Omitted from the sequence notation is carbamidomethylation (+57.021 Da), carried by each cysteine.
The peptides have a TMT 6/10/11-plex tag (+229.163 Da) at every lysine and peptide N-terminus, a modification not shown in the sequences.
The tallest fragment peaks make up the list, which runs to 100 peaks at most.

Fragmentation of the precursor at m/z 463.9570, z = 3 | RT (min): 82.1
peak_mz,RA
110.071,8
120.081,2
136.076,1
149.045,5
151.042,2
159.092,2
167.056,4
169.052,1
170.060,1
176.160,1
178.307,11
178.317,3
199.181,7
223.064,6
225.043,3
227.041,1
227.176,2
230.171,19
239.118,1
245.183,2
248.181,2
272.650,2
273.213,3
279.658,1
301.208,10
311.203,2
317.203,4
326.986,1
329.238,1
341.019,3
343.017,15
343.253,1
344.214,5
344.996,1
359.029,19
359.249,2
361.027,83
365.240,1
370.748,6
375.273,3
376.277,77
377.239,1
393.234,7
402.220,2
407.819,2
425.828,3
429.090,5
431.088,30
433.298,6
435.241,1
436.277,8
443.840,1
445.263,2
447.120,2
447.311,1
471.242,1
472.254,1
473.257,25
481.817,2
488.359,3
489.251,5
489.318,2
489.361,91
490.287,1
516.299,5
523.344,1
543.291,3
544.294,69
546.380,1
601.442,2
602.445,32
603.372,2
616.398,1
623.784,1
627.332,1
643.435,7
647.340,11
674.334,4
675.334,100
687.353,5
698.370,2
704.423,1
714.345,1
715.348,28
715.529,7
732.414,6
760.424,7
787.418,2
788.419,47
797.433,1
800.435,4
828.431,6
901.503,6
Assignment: NEAMLLLK (confident)
Calculated mass: 1388.8467 Da | Backbone bonds with an ion: 7 of 7 | Neutral mass: 1388.849 Da | Residues the ladder does not order: none
Fragment annotation: 199.181 LL-CO internal | 227.176 LL internal | 230.171 intact tag | 245.183 y2 2+ | 344.214 b1 | 359.249 y1-NH3 | 376.277 y1 | 445.263 a2 | 473.257 b2 | 489.361 y2 | 516.299 a3 | 544.294 b3 | 602.445 y3 | 647.340 a4 | 675.334 b4 | 715.529 y4 | 760.424 a5 | 788.419 b5 | 901.503 b6

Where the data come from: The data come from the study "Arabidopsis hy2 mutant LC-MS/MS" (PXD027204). Sample: Arabidopsis thaliana. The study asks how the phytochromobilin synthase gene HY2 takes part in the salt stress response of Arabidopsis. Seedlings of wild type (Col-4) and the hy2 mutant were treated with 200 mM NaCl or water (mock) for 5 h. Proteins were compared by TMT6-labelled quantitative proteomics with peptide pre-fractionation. Conditions of this sample: strain: Col-4; material: seedlings; genotype: wild type; medium: half-strength Murashige and Skoog, 1% sucrose, agar; fraction: 5. Cleaved with trypsin. The instrument in this experiment was Orbitrap Fusion Lumos; ions were fragmented by HCD.